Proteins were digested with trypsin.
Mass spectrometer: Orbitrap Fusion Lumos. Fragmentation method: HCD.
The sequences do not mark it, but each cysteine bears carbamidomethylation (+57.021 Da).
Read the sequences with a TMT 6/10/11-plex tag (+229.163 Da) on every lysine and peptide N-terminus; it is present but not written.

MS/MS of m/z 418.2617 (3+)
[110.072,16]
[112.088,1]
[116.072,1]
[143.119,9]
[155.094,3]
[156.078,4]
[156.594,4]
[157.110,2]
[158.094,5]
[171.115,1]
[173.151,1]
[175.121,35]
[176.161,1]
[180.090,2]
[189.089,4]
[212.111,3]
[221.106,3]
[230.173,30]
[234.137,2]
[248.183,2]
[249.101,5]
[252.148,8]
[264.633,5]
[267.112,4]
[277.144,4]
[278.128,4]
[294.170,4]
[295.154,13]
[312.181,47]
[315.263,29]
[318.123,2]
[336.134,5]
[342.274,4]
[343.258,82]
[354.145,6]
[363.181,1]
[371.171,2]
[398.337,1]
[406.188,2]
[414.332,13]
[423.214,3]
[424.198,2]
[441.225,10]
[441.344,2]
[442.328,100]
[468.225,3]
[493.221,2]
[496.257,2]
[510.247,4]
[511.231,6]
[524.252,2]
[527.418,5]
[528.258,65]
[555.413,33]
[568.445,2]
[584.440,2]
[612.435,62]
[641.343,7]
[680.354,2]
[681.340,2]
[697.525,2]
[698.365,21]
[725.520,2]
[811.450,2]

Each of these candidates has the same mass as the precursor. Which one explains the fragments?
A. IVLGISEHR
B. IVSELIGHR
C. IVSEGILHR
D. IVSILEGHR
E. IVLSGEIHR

Option A: IVLGISEHR. Series b and y, matched ions: 14 for A, 6 for B, 6 for C, 6 for D and 8 for E.

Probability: 99%
Marked peaks:
y1 +R 175.121
y2 +H 312.181
y2^2 156.594
y3 +E 441.225
y4 +S 528.258
y4^2 264.633
y5 +I 641.343
y6 +G 698.365
y7 +L 811.450
b1 +I 343.258
b2 +V 442.328
b3 +L 555.413
b4 +G 612.435
b5 +I 725.520
y1-H2O 157.110
y1-NH3 158.094
y2-H2O 294.170
y2-NH3 295.154
y3-H2O 423.214
y3-NH3 424.198
y3-H2O^2 212.111
y4-H2O 510.247
y4-NH3 511.231
y6-H2O 680.354
y6-NH3 681.340
a1 315.263
a2 414.332
a3 527.418
a4 584.440
a5 697.525
int LG-CO 143.119
int LG 171.115
int EH-H2O 249.101
int EH 267.112
int SEH-H2O 336.134
int SEH 354.145
immonium H 110.072
immonium R-NH3 112.088
tag ion 230.173